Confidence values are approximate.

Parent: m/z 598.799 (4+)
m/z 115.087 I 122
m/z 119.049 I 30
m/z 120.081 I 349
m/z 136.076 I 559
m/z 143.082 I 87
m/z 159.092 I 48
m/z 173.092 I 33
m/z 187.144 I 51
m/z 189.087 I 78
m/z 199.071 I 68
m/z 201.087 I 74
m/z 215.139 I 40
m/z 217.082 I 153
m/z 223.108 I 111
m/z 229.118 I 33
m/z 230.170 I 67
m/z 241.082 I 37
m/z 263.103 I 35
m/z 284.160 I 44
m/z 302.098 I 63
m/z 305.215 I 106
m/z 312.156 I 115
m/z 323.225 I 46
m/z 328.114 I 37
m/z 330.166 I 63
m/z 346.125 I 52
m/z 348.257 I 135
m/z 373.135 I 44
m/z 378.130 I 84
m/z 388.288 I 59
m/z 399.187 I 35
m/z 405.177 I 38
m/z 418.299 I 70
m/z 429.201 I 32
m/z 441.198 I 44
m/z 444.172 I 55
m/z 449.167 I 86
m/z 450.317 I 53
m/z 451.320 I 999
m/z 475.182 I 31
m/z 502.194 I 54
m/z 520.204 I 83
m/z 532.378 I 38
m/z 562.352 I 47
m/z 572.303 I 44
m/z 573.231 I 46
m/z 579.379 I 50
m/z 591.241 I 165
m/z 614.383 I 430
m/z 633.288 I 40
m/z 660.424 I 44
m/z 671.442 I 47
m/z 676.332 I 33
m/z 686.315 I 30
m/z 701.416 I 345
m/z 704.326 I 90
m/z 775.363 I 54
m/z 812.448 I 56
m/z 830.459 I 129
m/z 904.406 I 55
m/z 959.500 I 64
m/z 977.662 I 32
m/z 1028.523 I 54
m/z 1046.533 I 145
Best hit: AAFDDAIAELDTLSEESYK[TMTpro]
Reliability: secure, 99%
Chemical formula: C99[13C]7H163N21[15N]2O39; Calculated mass: 2391.1654 Da; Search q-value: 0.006
Peak annotations: 115.087 = a2, 120.081 = imm F, 136.076 = imm Y, 143.082 = b2, 173.092 = internal-AE-CO, 187.144 = internal-TL-CO, 189.087 = internal-DT-CO, 199.071 = internal-DT-H2O, 201.087 = internal-AE, 215.139 = internal-TL, 217.082 = internal-DT, 229.118 = internal-LD, 263.103 = internal-FD, 302.098 = internal-DDA, 305.215 = whole tag, 312.156 = internal-LDT-H2O, 328.114 = internal-SEE-H2O, 330.166 = internal-LDT, 346.125 = internal-SEE, 378.130 = internal-FDD, 405.177 = b4, 429.201 = internal-AELD, 449.167 = internal-AFDD, 451.320 = y1, 502.194 = b5-H2O, 520.204 = b5, 573.231 = b6-H2O, 591.241 = b6, 614.383 = y2, 676.332 = a7, 686.315 = b7-H2O, 701.416 = y3, 704.326 = b7, 775.363 = b8, 812.448 = y4-H2O, 830.459 = y4, 904.406 = b9, 959.500 = y5, 1028.523 = y6-H2O, 1046.533 = y6

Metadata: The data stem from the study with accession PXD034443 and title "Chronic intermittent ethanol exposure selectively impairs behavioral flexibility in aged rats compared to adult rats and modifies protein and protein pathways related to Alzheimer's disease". The biological material was derived from Rattus norvegicus. Sample conditions: material: hippocampus; time: aged (70 weeks old at start); tmt mix: ethanol gavage and water gavage rats; fraction: 9. The peptides result from digestion with trypsin. Which instrument? Q Exactive HF.